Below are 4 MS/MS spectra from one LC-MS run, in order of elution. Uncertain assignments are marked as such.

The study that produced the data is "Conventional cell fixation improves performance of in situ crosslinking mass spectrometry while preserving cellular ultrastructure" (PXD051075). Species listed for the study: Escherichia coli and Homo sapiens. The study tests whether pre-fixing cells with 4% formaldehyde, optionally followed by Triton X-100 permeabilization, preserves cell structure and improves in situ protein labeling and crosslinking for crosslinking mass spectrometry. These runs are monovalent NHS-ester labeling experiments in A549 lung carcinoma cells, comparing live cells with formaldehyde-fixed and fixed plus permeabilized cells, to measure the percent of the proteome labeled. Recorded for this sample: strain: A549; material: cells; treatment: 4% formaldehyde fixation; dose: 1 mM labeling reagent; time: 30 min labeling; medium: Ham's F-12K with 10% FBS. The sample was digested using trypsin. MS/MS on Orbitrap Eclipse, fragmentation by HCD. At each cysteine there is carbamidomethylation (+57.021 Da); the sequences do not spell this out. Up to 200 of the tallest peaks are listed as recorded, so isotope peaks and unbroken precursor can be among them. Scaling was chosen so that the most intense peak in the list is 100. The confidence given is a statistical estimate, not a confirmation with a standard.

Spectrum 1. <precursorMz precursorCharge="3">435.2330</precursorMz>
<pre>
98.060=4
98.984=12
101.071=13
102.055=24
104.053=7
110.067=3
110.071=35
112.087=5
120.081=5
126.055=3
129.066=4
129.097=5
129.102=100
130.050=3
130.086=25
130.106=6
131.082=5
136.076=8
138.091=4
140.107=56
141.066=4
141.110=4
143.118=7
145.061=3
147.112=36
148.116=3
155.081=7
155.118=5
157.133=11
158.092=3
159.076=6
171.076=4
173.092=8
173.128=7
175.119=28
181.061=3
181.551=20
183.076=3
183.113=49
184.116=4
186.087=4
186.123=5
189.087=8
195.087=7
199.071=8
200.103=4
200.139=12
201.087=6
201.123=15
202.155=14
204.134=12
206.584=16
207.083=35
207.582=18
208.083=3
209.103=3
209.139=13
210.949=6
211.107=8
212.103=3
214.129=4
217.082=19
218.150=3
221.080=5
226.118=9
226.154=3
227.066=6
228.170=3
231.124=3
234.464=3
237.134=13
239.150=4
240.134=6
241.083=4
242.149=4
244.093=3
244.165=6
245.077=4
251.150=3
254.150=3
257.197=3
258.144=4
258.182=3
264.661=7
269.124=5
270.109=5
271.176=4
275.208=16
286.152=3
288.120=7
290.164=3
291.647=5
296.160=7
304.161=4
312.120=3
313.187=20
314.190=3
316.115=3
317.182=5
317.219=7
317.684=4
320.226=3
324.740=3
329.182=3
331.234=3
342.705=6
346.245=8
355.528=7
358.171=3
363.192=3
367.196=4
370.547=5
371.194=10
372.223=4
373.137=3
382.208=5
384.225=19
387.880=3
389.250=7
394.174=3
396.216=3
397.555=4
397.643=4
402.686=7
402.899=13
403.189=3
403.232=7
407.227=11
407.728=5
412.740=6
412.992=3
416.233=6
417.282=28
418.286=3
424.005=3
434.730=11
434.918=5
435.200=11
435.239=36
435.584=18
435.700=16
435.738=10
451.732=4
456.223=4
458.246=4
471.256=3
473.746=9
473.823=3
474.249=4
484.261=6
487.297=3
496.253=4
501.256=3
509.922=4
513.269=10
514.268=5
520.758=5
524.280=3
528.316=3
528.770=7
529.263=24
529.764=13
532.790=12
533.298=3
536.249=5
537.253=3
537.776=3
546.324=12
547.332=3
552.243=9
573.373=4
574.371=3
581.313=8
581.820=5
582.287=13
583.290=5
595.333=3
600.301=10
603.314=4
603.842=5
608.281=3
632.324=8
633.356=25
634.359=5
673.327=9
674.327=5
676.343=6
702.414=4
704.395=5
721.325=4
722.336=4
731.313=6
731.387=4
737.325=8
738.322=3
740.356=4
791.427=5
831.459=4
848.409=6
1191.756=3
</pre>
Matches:
1) K(prop)QAESASEAAKK - 0.75
2) (prop)-KQAESASEAAKK - 0.15
These differ only in where the modification sits.
Annotation for the leading candidate: 101.071 is imm. Q | 102.055 is imm. E | 129.102 is y1-H2O | 130.086 is y1-NH3 | 130.106 is y1-H2O 13C | 147.112 is y1 | 148.116 is y1 13C | 157.133 is a1 | 257.197 is y2-H2O | 258.182 is y2-NH3 | 264.661 is y5-H2O++ | 270.109 is internal AES-H2O | 271.176 is internal AAK | 275.208 is y2 | 288.120 is internal AES | 291.647 is b5-H2O++ | 296.160 is b2-NH3 | 313.187 is b2 | 314.190 is b2 13C | 317.182 is y6++ | 317.684 is y6++ 13C | 346.245 is y3 | 367.196 is b3-NH3 | 384.225 is b3 | 396.216 is y8++ | 417.282 is y4 | 418.286 is y4 13C | 451.732 is y9-H2O++ | 496.253 is y10++ | 513.269 is b4 | 514.268 is b4 13C | 528.316 is y5-H2O | 546.324 is y5 | 547.332 is y5 13C | 582.287 is b5-H2O | 583.290 is b5-H2O 13C | 600.301 is b5 | 633.356 is y6 | 634.359 is y6 13C | 704.395 is y7 | 740.356 is b7-H2O | 791.427 is y8

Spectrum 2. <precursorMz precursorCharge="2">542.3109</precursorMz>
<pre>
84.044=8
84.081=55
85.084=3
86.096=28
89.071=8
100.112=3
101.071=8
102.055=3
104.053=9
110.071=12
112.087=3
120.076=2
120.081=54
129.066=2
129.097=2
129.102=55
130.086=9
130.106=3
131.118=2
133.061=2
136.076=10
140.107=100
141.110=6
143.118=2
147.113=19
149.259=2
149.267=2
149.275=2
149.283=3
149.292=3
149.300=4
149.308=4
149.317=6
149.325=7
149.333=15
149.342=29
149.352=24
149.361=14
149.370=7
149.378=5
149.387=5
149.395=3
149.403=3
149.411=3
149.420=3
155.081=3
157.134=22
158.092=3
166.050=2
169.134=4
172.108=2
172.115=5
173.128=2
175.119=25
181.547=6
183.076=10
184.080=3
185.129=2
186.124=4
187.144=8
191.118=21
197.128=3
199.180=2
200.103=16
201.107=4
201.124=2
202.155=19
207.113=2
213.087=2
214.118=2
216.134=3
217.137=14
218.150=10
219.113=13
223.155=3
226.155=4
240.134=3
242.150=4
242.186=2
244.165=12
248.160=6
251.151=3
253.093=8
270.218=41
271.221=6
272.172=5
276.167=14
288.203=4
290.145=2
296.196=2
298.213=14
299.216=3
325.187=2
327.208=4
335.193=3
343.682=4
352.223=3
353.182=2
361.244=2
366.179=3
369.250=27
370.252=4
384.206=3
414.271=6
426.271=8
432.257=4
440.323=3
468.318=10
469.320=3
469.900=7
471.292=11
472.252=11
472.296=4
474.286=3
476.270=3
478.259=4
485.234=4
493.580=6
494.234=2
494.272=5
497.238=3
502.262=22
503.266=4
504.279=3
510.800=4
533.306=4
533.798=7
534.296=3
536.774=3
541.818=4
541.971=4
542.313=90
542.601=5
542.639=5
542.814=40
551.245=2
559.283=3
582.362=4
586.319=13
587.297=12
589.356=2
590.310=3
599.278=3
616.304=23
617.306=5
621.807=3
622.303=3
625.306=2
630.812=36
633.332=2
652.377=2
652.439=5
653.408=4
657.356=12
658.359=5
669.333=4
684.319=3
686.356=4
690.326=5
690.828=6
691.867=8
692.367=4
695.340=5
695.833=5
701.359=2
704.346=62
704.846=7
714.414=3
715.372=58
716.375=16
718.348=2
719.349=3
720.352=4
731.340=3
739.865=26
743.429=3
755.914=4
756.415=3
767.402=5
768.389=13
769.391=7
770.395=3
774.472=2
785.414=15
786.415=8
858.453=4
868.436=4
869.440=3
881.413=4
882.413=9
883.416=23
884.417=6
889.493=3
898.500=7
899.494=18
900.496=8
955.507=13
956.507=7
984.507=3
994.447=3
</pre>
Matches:
1) K(prop)K(prop)VNPETR - 0.90
Mods: propionylation on K1 and propionylation on K2
Cleavages seen: 6 of 7
Annotation: 84.044 is imm. E-H2O | 102.055 is imm. E | 112.087 is imm. R-NH3 | 157.134 is a1 | 158.092 is y1-NH3 | 175.119 is y1 | 276.167 is y2 | 352.223 is b2-NH3 | 369.250 is b2 | 370.252 is b2 13C | 440.323 is a3 | 468.318 is b3 | 469.320 is b3 13C | 485.234 is y4-NH3 | 502.262 is y4 | 503.266 is y4 13C | 533.306 is parent-H2O++ | 533.798 is parent-NH3++ | 534.296 is parent-NH3++ 13C | 542.313 is parent++ | 542.814 is parent++ 13C | 582.362 is b4 | 599.278 is y5-NH3 | 616.304 is y5 | 617.306 is y5 13C | 715.372 is y6 | 716.375 is y6 13C | 899.494 is y7 | 900.496 is y7 13C

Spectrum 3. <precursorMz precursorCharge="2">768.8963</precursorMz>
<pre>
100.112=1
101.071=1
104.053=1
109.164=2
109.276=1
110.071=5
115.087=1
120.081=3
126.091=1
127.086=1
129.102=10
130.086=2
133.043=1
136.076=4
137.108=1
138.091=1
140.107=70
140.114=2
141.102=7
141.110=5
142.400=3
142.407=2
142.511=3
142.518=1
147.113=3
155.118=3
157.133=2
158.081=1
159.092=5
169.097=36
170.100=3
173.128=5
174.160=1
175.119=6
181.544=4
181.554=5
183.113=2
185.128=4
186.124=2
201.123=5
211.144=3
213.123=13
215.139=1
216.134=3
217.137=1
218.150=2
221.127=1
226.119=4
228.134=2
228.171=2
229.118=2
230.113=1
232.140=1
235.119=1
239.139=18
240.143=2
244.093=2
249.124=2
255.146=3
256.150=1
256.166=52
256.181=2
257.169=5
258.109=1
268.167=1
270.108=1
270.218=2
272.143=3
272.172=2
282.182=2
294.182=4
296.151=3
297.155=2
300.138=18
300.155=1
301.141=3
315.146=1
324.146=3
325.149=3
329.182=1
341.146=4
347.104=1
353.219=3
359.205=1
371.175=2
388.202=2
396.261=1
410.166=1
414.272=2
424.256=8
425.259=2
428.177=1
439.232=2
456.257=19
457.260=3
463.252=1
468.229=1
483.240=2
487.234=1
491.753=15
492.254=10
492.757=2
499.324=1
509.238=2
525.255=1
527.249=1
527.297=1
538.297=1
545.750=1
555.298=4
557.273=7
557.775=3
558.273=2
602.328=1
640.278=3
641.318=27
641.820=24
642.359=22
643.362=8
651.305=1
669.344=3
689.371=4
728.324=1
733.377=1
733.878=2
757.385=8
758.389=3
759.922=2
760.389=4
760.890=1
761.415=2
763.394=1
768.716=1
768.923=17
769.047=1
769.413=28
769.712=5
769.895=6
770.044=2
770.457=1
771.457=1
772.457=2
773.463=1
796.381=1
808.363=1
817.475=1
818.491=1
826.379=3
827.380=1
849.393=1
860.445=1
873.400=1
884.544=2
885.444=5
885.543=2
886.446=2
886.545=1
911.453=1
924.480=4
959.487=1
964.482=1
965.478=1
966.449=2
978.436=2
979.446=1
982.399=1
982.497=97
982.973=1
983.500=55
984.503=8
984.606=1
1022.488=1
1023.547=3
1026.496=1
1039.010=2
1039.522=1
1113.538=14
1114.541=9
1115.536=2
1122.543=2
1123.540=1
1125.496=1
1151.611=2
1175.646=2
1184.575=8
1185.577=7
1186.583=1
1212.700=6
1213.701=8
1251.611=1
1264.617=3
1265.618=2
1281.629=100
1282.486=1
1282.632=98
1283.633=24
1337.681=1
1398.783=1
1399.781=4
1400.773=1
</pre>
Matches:
1) AK(prop)PAMPQDSVPSPR - 0.90
Mods: propionylation on K2
Cleavages seen: 12 of 13
Annotation: 101.071 is imm. Q | 104.053 is imm. M | 141.102 is internal PA-CO | 169.097 is internal PA | 170.100 is internal PA 13C | 175.119 is y1 | 226.119 is internal PQ | 228.171 is a2 | 239.139 is b2-NH3 | 240.143 is b2-NH3 13C | 244.093 is internal QD | 255.146 is y2-NH3 | 256.166 is b2 | 257.169 is b2 13C | 272.172 is y2 | 282.182 is internal K(prop)P | 300.138 is internal PAM | 301.141 is internal PAM 13C | 341.146 is internal PQD | 353.219 is b3 | 359.205 is y3 | 396.261 is a4 | 424.256 is b4 | 425.259 is b4 13C | 428.177 is internal PQDS | 439.232 is y4-NH3 | 456.257 is y4 | 457.260 is y4 13C | 483.240 is y9-NH3++ | 491.753 is y9++ | 492.254 is y9++ 13C | 492.757 is y9++ 13C2 | 527.249 is internal PQDSV | 538.297 is y5-NH3 | 555.298 is b5 | 557.273 is y10++ | 557.775 is y10++ 13C | 558.273 is y10++ 13C2 | 640.278 is internal PAMPQD | 641.318 is y12++ | 641.820 is y12++ 13C | 642.359 is y6 | 643.362 is y6 13C | 733.377 is y13++ | 733.878 is y13++ 13C | 757.385 is y7 | 758.389 is y7 13C | 760.389 is parent-NH3++ | 760.890 is parent-NH3++ 13C | 885.444 is y8 | 886.446 is y8 13C | 964.482 is y9-H2O | 965.478 is y9-H2O 13C | 982.497 is y9 | 983.500 is y9 13C | 984.503 is y9 13C2 | 1113.538 is y10 | 1114.541 is y10 13C | 1115.536 is y10 13C2 | 1184.575 is y11 | 1185.577 is y11 13C | 1186.583 is y11 13C2 | 1281.629 is y12 | 1282.632 is y12 13C | 1283.633 is y12 13C2

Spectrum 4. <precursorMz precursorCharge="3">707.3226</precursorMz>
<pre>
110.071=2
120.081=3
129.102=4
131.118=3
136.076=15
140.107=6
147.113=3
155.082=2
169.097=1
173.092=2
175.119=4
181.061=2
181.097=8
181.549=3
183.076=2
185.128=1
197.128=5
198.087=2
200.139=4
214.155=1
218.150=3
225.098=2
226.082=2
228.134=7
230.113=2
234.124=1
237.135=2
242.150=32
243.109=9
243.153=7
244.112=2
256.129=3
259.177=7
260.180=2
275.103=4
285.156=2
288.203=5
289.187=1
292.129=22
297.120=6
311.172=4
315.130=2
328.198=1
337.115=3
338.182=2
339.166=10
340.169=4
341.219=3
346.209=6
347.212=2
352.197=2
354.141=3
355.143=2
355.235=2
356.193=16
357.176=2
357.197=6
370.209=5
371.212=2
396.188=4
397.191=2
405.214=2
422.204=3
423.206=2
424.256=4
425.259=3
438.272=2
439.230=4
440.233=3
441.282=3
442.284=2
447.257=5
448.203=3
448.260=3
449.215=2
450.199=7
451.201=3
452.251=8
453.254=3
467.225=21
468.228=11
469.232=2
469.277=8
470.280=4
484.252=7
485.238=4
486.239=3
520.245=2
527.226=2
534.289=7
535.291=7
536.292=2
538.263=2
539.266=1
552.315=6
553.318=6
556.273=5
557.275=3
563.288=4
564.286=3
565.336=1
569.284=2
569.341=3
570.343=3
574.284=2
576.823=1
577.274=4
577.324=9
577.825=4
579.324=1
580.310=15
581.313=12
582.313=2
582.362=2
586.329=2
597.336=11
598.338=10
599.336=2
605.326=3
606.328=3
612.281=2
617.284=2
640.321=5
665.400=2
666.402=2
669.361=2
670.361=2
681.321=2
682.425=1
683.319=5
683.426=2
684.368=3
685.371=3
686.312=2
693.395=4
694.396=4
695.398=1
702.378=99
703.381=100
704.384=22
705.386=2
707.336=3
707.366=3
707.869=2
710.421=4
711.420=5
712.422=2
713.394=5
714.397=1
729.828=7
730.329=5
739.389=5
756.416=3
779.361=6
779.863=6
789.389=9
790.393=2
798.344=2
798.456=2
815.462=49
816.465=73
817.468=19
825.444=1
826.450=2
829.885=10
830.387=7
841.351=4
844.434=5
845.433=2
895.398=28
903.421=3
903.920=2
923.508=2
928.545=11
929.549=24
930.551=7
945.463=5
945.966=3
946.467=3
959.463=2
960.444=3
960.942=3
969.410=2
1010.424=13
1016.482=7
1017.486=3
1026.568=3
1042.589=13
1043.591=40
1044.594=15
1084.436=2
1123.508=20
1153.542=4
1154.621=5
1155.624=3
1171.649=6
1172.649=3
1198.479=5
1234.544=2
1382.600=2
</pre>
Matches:
1) EANFTVSSMHGDMPQK(prop)ER - 0.30
2) other - 0.70
Annotation: 110.071 is imm. H | 120.081 is imm. F | 173.092 is a2 | 175.119 is y1 | 183.076 is b2-H2O | 297.120 is b3-H2O | 315.130 is b3 | 577.274 is y9++ | 686.312 is y11++ | 713.394 is y5 | 714.397 is y5 13C | 729.828 is y12++ | 730.329 is y12++ 13C | 779.361 is y13++ | 779.863 is y13++ 13C | 829.885 is y14++ | 830.387 is y14++ 13C | 844.434 is y6 | 845.433 is y6 13C | 903.421 is y15++ | 903.920 is y15++ 13C | 959.463 is y7 | 960.444 is y16++ | 960.942 is y16++ 13C | 1016.482 is y8 | 1017.486 is y8 13C | 1153.542 is y9